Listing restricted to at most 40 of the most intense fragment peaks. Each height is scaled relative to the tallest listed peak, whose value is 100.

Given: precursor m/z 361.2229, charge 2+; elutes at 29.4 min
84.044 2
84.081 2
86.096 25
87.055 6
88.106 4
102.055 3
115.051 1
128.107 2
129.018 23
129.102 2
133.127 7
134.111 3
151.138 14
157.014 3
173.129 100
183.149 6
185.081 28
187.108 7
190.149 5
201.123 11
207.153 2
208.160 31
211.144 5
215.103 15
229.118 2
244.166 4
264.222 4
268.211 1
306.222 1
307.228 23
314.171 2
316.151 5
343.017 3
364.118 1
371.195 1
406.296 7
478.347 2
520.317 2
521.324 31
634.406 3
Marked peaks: 151.138 (y(1) +K(+4)); 208.160 (y(2) +G); 307.228 (y(3) +V); 406.296 (y(4) +V); 521.324 (y(5) +D); 634.406 (y(6) +L); 201.123 (b(2) +SL); 316.151 (b(3) +D); 133.127 (y(1)-H2O); 134.111 (y(1)-NH3); 190.149 (y(2)-H2O); 173.129 (a(2)); 187.108 (internal DV-CO); 215.103 (internal DV); 229.118 (internal LD); 314.171 (internal DVV); 371.195 (internal DVVG); 86.096 (imm. L/I)
Peptide call: SLDVVGK(+4), almost certain, 99%
Modifications: a SILAC label on K7
Calculated monoisotopic mass: 720.4320 Da
Precursor error: -1.0 ppm
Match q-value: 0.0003

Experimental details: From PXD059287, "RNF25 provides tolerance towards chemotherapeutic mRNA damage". Organism of origin: Homo sapiens. The digestion used trypsin. Run on Q Exactive Plus, fragmented with HCD.